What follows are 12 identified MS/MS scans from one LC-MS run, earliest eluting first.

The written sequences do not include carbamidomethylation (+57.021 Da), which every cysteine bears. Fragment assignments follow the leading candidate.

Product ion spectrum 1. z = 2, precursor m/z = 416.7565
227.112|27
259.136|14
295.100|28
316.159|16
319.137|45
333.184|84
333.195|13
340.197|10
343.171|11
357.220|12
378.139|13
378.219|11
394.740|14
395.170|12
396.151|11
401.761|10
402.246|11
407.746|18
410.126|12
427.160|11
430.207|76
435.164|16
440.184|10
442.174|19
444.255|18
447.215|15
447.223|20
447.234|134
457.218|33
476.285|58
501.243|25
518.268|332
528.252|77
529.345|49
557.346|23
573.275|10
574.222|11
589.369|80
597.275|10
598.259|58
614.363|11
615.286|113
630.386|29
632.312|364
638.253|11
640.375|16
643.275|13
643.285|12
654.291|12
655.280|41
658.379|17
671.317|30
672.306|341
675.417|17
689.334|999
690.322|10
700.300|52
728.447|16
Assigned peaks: y4 476.285; y5 +I 589.369; b3 +SRI 357.220; b4 +S 444.255; b5 +I 557.346; b6 +T 658.379; y2-NH3 259.136; y6-NH3 728.447; b2-NH3 227.112; b3-NH3 340.197; b6-H2O 640.375; a5 529.345; precursor-H2O²⁺ 407.746
Proposed peptides:
  SRISITR (prob. 90%)
Modifications: none
Elemental formula: C34H65N13O11
Intensity explained: 10%
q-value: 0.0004
Order not shown by the fragments: S1-R2

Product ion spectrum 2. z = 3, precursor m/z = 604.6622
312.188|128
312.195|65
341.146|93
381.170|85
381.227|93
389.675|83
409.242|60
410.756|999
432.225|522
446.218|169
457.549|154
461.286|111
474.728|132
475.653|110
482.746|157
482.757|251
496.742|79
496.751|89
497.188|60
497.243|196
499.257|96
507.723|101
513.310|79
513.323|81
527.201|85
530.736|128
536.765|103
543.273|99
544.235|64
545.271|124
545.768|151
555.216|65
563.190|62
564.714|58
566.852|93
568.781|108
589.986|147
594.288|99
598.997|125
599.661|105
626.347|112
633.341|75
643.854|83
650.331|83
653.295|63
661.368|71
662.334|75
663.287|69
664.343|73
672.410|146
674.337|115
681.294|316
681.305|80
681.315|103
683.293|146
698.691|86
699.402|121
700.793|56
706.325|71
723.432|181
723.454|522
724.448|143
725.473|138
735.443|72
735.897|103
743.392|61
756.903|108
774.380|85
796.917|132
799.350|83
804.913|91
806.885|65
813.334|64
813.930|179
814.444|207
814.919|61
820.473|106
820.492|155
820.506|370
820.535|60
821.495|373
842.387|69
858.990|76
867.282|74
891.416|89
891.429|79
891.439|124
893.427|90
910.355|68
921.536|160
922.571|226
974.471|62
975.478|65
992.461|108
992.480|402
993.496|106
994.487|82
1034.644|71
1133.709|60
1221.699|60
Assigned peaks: y4 513.310; y6 +PI 723.454; y7 +P 820.506; y7²⁺ 410.756; y8 +T 921.536; y8²⁺ 461.286; y9 +I 1034.644; y12²⁺ +EHP 699.402; y13²⁺ +D 756.903; y14²⁺ +N 813.930; b5 544.235; b6 +H 681.294; b6²⁺ 341.146; b7²⁺ +P 389.675; b8 +I 891.429; b8²⁺ 446.218; b9 +T 992.480; b9²⁺ 496.742; b10²⁺ +P 545.271; b12²⁺ +PI 650.331; y14-H2O²⁺ 804.913; b5-NH3 527.201; b6-H2O 663.287; b7-NH3²⁺ 381.170; b9-H2O 974.471; b10-NH3²⁺ 536.765; a6 653.295; precursor-NH3³⁺ 598.997; internal PITP 409.242; b10²⁺ M+1 545.768; b9-H2O M+1 975.478
Proposed peptides:
  GKNDEHPITPPIPQIR (prob. 99%)
Modifications: none
Elemental formula: C80H130N24O24
Intensity explained: 40%
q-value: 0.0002
Order not shown by the fragments: G1-K2, P11-I12, P13-R16

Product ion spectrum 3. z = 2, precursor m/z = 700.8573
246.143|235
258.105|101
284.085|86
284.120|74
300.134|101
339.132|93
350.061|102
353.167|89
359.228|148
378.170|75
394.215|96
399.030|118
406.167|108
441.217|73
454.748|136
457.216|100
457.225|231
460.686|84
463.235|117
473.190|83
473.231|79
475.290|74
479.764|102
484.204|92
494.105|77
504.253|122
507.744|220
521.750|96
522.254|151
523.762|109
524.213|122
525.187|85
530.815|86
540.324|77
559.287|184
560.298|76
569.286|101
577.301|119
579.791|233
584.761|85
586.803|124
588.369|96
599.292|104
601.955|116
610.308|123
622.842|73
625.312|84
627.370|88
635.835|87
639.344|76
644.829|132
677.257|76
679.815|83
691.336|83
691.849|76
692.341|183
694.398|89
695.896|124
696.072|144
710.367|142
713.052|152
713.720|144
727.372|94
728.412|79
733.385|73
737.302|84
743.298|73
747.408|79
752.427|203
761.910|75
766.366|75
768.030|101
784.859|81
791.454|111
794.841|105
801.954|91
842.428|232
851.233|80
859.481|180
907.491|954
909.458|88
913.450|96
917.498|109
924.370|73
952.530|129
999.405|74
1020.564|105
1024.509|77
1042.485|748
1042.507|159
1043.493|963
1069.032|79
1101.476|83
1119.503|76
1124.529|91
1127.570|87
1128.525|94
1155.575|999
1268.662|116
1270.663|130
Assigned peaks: y2 +LN 246.143; y3 +I 359.228; y8 842.428; b5 559.287; b7 +PA 727.372; b9 +EG 913.450; b9²⁺ 457.225; b10 +E 1042.485; b10²⁺ 521.750; b11 +I 1155.575; b12 +L 1268.662; b11-H2O²⁺ 569.286; a11 1127.570; precursor-H2O²⁺ 691.849; precursor-NH3²⁺ 692.341; internal PAEGE 484.204; b10 M+1 1043.493
Proposed peptides:
  KGFPEPAEGEILN (prob. 99%)
Modifications: none
Elemental formula: C63H97N15O21
Intensity explained: 33%
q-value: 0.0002
Order not shown by the fragments: K1-E5, P6-A7, E8-G9

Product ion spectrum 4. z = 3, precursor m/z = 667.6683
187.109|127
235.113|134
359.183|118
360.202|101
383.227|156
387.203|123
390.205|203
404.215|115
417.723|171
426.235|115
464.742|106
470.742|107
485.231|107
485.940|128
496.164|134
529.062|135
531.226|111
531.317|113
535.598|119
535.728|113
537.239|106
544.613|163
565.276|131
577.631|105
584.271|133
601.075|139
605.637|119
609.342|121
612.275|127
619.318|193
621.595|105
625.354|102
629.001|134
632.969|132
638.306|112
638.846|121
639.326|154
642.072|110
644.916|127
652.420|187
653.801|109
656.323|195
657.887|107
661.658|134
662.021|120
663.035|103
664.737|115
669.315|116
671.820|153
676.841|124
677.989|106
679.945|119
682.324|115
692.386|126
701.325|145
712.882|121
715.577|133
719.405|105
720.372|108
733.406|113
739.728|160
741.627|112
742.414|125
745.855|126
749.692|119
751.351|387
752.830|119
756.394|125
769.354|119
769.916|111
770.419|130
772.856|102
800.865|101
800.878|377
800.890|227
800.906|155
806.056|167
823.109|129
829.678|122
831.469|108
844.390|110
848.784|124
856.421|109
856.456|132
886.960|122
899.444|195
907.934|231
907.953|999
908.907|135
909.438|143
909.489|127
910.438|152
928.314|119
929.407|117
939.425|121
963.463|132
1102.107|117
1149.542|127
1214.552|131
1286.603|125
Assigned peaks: y7 720.372; y9 +NE 963.463; y10 +W 1149.542; y11 +H 1286.603; y13²⁺ +NT 751.351; y14²⁺ +V 800.878; y16²⁺ +TL 907.953; y16³⁺ 605.637; b2 +SV 187.109; b16²⁺ 899.444; internal WNET 531.226
Proposed peptides:
  SVTLVNTHWNETNAVMGK (prob. 99%)
Modifications: none
Elemental formula: C86H137N25O28S
Intensity explained: 20%
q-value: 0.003
Order not shown by the fragments: S1-V2, T3-L4, N6-T7, N10-E11, T12-M16, G17-K18

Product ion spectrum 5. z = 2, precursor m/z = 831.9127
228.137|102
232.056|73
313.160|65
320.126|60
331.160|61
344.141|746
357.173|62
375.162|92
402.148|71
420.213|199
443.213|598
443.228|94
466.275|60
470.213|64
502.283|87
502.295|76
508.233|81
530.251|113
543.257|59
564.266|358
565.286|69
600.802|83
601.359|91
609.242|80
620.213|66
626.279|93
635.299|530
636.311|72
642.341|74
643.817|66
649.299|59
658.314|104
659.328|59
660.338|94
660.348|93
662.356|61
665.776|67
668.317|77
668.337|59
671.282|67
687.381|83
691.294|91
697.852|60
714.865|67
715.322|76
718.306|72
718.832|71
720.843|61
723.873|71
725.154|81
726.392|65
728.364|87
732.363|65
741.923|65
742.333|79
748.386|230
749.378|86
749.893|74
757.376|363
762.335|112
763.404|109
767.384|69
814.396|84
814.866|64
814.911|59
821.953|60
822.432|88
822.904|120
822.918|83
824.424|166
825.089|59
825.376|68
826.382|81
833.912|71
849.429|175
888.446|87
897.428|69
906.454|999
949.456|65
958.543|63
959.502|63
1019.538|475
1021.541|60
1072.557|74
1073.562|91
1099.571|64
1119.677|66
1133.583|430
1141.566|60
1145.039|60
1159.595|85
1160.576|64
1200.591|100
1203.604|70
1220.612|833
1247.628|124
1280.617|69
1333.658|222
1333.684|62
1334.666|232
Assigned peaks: y4 420.213; y6 +GS 564.266; y7 +A 635.299; y8 +I 748.386; y9 +T 849.429; y10 +G 906.454; y11 +L 1019.538; y12 +N 1133.583; y13 +S 1220.612; y14²⁺ +V 660.348; b3 +DDL 344.141; b4 +V 443.213; b5 +S 530.251; b7 +NL 757.376; b8 +G 814.396; b11 +TIA 1099.571; y10-H2O 888.446; y13-NH3 1203.604; b6-H2O 626.279; b9-H2O 897.428; precursor-H2O²⁺ 822.904; internal NL 228.137
Proposed peptides:
  DDLVSNLGTIAGSGSEK (prob. 99%)
Modifications: none
Elemental formula: C68H115N19O29
Intensity explained: 53%
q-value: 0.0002
Order not shown by the fragments: D1-L3, G12-S13, G14-K17

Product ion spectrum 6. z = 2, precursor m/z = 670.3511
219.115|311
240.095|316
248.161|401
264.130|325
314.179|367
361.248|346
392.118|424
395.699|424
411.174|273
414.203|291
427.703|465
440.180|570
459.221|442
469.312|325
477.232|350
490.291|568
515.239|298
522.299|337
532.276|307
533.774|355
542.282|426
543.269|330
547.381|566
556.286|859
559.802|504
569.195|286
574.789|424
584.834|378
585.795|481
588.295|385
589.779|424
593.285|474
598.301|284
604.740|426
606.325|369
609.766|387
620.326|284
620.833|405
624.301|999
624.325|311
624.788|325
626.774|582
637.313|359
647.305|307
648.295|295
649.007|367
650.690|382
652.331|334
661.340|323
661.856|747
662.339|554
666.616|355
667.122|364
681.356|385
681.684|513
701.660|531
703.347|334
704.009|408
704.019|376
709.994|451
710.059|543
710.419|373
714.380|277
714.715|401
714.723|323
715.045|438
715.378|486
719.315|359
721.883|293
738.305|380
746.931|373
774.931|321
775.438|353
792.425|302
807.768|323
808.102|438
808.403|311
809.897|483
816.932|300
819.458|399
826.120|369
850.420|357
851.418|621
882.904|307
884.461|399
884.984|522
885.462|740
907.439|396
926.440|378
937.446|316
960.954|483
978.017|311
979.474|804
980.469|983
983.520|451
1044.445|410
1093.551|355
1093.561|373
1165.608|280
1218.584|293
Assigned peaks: y2 +TK 248.161; y3 +I 361.248; y4 +E 490.291; b5 556.286; b6 +F 703.347; b7 +F 850.420; b8 +E 979.474; y5-NH3 620.326; y10-H2O 1165.608; b10-H2O²⁺ 588.295; precursor-H2O²⁺ 661.340; b8 M+1 980.469
Proposed peptides:
  RGDNIFFEITK (prob. 90%)
Modifications: none
Elemental formula: C61H94N16O18
Intensity explained: 14%
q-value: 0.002
Order not shown by the fragments: R1-I5, T10-K11

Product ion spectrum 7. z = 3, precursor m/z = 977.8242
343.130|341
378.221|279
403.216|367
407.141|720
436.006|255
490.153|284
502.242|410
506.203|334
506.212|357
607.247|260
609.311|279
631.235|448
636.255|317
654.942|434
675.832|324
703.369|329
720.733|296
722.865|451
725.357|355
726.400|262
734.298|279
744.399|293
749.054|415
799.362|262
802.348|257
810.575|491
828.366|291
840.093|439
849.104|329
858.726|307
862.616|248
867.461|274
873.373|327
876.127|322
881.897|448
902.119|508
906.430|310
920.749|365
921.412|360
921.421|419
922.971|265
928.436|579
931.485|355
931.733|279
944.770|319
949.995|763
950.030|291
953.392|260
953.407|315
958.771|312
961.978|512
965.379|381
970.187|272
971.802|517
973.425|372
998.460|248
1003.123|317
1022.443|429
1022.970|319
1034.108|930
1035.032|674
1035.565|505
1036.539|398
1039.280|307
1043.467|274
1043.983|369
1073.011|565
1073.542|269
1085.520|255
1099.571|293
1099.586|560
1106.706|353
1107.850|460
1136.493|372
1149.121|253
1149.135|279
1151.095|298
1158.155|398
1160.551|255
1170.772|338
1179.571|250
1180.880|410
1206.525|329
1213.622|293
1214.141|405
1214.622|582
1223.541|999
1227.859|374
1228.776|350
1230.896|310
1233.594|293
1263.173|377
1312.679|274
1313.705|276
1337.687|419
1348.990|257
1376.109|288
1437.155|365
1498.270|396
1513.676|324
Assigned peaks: y14²⁺ 725.357; y18²⁺ 949.995; y20²⁺ +GI 1035.032; y21²⁺ +E 1099.571; y22²⁺ +V 1149.121; y23²⁺ +E 1213.622; y24²⁺ +V 1263.173; y25²⁺ +V 1312.679; b3 +M(ox)CV 407.141; b4 +V 506.212; b7-CH4SO 799.362; precursor-H2O³⁺ 971.802
Proposed peptides:
  M(ox)CVVEVEGIPRPVPACSTAVSDGMIIK (prob. 90%)
Modifications: oxidation on M1
Elemental formula: C124H211N33O40S4
Intensity explained: 14%
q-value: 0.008
Order not shown by the fragments: M1-C2, G8-I9, P10-V13, P14-K27

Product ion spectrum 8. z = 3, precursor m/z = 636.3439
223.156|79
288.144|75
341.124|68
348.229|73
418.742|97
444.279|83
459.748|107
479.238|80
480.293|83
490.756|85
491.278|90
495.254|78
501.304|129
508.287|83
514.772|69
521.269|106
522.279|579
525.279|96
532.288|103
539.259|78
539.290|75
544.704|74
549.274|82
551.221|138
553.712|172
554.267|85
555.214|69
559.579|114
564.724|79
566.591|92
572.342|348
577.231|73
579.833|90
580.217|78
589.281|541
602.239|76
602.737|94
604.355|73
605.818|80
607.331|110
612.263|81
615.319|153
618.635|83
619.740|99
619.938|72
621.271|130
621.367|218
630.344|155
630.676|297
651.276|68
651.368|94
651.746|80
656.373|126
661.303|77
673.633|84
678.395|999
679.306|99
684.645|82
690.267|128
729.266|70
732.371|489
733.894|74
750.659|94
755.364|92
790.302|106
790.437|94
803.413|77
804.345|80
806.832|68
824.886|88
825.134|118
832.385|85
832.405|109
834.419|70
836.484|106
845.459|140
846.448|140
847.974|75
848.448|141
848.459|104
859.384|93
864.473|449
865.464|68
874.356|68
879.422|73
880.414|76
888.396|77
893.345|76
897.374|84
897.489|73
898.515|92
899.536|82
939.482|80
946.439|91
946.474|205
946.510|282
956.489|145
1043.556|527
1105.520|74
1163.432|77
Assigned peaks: y4 444.279; y5 +G 501.304; y6 +A 572.342; y7 +C 732.371; y8 +I 845.459; y9 +T 946.510; y10 +P 1043.556; y10²⁺ 522.279; y11²⁺ +W 615.319; b5 508.287; b6 +I 621.367; b7 +G 678.395; b8 +W 864.473; b8-H2O 846.448; a5 480.293; a8 836.484; precursor-H2O³⁺ 630.344; precursor-NH3³⁺ 630.676
Proposed peptides:
  AHVSLIGWPTICAGPTVK (prob. 99%)
Modifications: only the fixed ones
Elemental formula: C87H139N23O23S
Intensity explained: 40%
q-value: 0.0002
Order not shown by the fragments: A1-L5, P15-K18
Probably mixed in: LFTFHADICTLPDTEK, charge 3, m/z 636.64; its peaks: y5 589.281; y7 803.413; b7 832.405; b9 1105.520

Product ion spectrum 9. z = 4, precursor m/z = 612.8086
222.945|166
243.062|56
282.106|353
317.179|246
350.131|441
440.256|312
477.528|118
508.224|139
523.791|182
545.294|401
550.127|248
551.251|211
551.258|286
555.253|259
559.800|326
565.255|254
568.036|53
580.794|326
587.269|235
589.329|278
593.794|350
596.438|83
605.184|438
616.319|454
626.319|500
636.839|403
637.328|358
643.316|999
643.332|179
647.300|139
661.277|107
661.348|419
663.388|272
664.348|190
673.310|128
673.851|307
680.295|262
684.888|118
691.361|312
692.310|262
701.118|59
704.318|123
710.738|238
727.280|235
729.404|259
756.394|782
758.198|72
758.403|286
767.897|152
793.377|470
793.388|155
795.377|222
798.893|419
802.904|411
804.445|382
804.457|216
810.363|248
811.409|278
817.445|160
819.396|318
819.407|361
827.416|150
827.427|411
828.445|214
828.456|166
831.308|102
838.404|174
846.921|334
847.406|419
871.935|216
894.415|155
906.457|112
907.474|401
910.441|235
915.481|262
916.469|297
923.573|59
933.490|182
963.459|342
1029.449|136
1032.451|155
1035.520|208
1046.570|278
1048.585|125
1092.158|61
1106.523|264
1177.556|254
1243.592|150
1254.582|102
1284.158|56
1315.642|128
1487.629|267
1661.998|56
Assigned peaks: y12²⁺ 636.839; y14²⁺ +DF 767.897; y15²⁺ +S 811.409; y16²⁺ +A 846.921; b7 643.316; b8 +I 756.394; b9 +A 827.427; b14²⁺ 673.851; b21²⁺ 1035.520; y6-NH3 661.348; y16-NH3²⁺ 838.404
Proposed peptides:
  VRGDAGSIASDFLGDTAHSVIMTK (prob. 90%)
Modifications: none
Elemental formula: C104H170N30O36S
Intensity explained: 19%
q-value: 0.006
Order not shown by the fragments: V1-S7, D11-F12, L13-G14, D15-I21, M22-K24

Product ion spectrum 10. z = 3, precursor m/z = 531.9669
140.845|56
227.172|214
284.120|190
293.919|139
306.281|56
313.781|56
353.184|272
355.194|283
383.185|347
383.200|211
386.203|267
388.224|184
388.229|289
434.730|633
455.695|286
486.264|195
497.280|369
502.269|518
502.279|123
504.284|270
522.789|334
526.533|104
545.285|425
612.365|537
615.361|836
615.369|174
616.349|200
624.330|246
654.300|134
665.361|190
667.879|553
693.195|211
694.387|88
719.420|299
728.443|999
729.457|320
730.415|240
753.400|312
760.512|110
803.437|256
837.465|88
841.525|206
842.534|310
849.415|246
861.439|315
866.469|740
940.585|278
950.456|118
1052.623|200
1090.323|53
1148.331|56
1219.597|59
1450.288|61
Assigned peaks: y3 +NVR 388.229; y4 +N 502.269; y5 +L 615.361; y6 +L 728.443; y7 +L 841.525; y8 +V 940.585; y11²⁺ +PGE 612.365; b6 654.300; b8 +VL 866.469; y9-NH3 1052.623; y12-NH3²⁺ 667.879; b3-H2O 353.184
Proposed peptides:
  ELQPGEVLLLNNVR (prob. 99%)
Modifications: none
Elemental formula: C70H120N20O22
Intensity explained: 39%
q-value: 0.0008
Order not shown by the fragments: E1-Q3, P4-E6, N12-R14

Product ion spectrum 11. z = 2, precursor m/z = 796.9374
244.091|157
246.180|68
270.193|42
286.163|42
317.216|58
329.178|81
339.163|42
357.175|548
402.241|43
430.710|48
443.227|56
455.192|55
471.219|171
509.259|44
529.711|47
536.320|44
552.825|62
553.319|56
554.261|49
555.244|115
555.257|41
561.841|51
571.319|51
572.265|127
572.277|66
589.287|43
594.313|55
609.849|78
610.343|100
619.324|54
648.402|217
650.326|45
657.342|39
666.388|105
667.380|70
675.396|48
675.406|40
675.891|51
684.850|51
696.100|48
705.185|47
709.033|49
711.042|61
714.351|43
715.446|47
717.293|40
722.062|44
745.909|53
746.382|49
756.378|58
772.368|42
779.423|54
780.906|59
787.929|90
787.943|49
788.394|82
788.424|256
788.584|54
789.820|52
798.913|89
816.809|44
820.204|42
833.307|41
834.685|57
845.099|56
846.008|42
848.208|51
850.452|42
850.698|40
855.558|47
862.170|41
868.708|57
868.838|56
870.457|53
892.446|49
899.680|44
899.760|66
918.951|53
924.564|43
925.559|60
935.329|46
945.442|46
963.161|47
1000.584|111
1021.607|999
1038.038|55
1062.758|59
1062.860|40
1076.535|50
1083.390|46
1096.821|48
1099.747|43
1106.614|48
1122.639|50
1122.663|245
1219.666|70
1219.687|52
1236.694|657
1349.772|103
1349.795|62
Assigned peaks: y2 +VK 246.180; y3 +A 317.216; y6 +LFA 648.402; y8 +YI 924.564; y9 +P 1021.607; y10 +T 1122.663; y10²⁺ 561.841; y11 +N 1236.694; y12 +I 1349.772; y12²⁺ 675.396; b2 +NE 244.091; b3 +I 357.175; b4 +N 471.219; b5 +T 572.265; y10-H2O²⁺ 552.825; y10-NH3²⁺ 553.319; y11-NH3 1219.666; y11-H2O²⁺ 609.849; y11-NH3²⁺ 610.343; y12-H2O²⁺ 666.388; b3-H2O 339.163; b5-H2O 554.261; b5-NH3 555.244; a3 329.178; precursor-H2O²⁺ 787.929; precursor-NH3²⁺ 788.424
Proposed peptides:
  NEINTPYILFAAVK (prob. 99%)
Modifications: none
Elemental formula: C75H117N17O21
Intensity explained: 55%
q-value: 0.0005
Order not shown by the fragments: N1-E2, Y7-I8, L9-A11, V13-K14

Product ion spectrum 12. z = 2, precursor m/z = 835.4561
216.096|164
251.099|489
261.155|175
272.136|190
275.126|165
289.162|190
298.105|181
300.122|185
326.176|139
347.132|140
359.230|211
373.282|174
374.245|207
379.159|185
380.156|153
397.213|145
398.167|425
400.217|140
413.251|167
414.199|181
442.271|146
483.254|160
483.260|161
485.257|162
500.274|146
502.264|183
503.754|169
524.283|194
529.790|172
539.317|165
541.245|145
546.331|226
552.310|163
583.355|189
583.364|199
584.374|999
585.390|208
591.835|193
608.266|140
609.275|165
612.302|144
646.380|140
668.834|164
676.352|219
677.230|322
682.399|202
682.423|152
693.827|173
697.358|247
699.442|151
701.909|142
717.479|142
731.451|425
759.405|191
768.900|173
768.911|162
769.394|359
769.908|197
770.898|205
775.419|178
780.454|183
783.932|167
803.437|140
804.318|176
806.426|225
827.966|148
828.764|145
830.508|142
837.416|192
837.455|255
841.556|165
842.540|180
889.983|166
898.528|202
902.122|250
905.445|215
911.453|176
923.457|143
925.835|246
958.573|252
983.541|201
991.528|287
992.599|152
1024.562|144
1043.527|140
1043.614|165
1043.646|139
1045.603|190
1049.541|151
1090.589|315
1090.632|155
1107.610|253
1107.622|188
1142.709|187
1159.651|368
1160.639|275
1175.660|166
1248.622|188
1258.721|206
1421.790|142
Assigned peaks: y2 +NK 261.155; y3 +L 374.245; y5 +PL 584.374; y6 +F 731.451; y8 +NI 958.573; y9 +S 1045.603; y10 +N 1159.651; b2 +YS 251.099; b3 +F 398.167; b3-H2O 380.156; b5-NH3 608.266
Proposed peptides:
  YSFINSNIFPLLNK (prob. 99%)
Modifications: none
Elemental formula: C80H120N18O21
Intensity explained: 19%
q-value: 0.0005
Order not shown by the fragments: Y1-S2, N7-I8, P10-L11, N13-K14

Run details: The sample analysed here came from Candidatus Lokiarchaeum ossiferum. The study asks which proteins interact with the archaeal actin homologue (Lokiactin) in the Asgard archaeon Candidatus Lokiarchaeum ossiferum, as part of work on actin-dependent protrusion dynamics and crawling motility. Formaldehyde-crosslinked enrichment cultures were lysed, and Lokiactin complexes were immunoprecipitated with an anti-Lokiactin antibody, with IgG beads as the negative control, in replicate pull-downs. Experimental condition: material: formaldehyde-crosslinked cell lysate; treatment: IgG beads (control); extract: immunoprecipitation, on-bead digest. Protease for the digest: trypsin. Source instrument: timsTOF HT.